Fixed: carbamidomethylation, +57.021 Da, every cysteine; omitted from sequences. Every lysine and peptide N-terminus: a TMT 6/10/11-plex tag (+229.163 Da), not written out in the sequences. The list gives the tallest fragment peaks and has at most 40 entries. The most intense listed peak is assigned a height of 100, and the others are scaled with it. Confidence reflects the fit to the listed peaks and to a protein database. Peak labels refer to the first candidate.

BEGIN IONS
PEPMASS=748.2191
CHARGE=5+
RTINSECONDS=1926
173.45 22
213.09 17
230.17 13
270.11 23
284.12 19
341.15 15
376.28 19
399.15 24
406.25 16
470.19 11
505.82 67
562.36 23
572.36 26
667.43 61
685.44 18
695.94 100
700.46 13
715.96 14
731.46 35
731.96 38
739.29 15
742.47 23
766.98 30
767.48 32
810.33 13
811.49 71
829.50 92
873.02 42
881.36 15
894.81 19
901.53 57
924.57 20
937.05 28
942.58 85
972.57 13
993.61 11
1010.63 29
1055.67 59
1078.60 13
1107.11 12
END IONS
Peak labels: {"y1 +K": 376.28, "y4 +PQV": 700.46, "y7 +PGR": 1010.63, "y7++": 505.82, "y8++ +L": 562.36, "y10++ +PL": 667.43, "y11++ +G": 695.94, "y12++ +A": 731.46, "y13++ +A": 766.98, "y15++ +PD": 873.02, "y16++ +G": 901.53, "y17++ +A": 937.05, "y18++ +A": 972.57, "y20++ +PD": 1078.60, "y21++ +G": 1107.11, "y26+++": 894.81, "b4": 572.36, "b5 +L": 685.44, "b6 +G": 742.47, "b7 +S": 829.50, "b8 +L": 942.58, "b9 +I": 1055.67, "y7-NH3": 993.61, "b7-H2O": 811.49, "b8-H2O": 924.57, "int PD": 213.09, "int GPD": 270.11, "int PEG": 284.12, "int DAGP": 341.15, "int PEGD": 399.15, "int PEGDA": 470.19, "intact tag": 230.17, "y12++ iso1": 731.96, "y13++ iso1": 767.48}
Candidate sequences:
* LTAGLGSLIPEGDAGPDAAGPDAAGPLLPGRPQVK: 99%
Chemical formula: C160[13C]8H276N42[15N]2O51; Error: +0.7 ppm; Share of listed intensity explained: 92%; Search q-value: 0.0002; From protein: Carboxypeptidase D (CPD, O75976); Residues: 99-133; Species: Homo sapiens; Neutral mass: 3736.059 Da; Order taken from the database: L1-G4, P10-A14, P16-D17, P21-D22, P26-L27, P29-R31, P32-V34

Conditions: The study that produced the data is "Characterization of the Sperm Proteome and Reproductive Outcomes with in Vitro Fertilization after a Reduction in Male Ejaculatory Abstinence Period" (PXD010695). The analysed material came from Homo sapiens. Recorded for this sample: material: sperm from semen; clinical group: normal. The peptides come from proteins digested with trypsin. Acquired on Orbitrap Fusion with HCD.